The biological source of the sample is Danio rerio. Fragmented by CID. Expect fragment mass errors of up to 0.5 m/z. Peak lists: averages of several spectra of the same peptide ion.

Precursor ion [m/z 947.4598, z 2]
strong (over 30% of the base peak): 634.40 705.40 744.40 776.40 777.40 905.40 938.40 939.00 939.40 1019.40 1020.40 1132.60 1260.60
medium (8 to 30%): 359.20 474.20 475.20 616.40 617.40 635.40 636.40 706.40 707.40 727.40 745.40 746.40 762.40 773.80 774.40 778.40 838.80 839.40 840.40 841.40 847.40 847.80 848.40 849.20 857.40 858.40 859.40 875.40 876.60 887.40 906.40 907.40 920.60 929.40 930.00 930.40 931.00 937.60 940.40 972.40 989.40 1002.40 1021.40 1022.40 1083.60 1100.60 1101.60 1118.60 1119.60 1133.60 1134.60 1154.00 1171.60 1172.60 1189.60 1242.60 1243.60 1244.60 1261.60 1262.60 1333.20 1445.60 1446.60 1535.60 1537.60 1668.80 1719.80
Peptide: LSFTGQQINEAAC(+57.02)DLAR (0.99)
Modified residues: carbamidomethylation on C13
Molecular formula: C79H128N24O28S
Calculated mass: 1892.9051 Da
Organism: Danio rerio
Stretches of unproven order: L1-T4, G5-Q6, A12-C13, L15-A16
Fragment annotation:
y3 359.20
y4 474.20
b6-H2O 616.40
b6-NH3 or y5-NH3 617.40
b6 or y5 634.40
y6 705.40
y6 iso1 706.40
b7-H2O 744.40
b7 762.40
y7 776.40
y7 iso1 777.40
y15++ or a8 847.40
b8-H2O 857.40
b8 875.40
y8-H2O 887.40
y8 905.40
y8 iso1 906.40
precursor-H2O++ 938.40
precursor-NH3++ 939.40
b9-NH3 972.40
b9 989.40
y9-NH3 1002.40
y9 1019.40
y9 iso1 1020.40
b10-H2O 1100.60
b10 1118.60
b10 iso1 1119.60
y10 1132.60
y10 iso1 1133.60
b11-H2O 1171.60
b11 1189.60
b12-H2O or y11-H2O 1242.60
b12-NH3 or y11-NH3 1243.60
y11 1260.60
y11 iso1 1261.60
y13 1445.60
y13 iso1 1446.60
b14 1535.60
b16 1719.80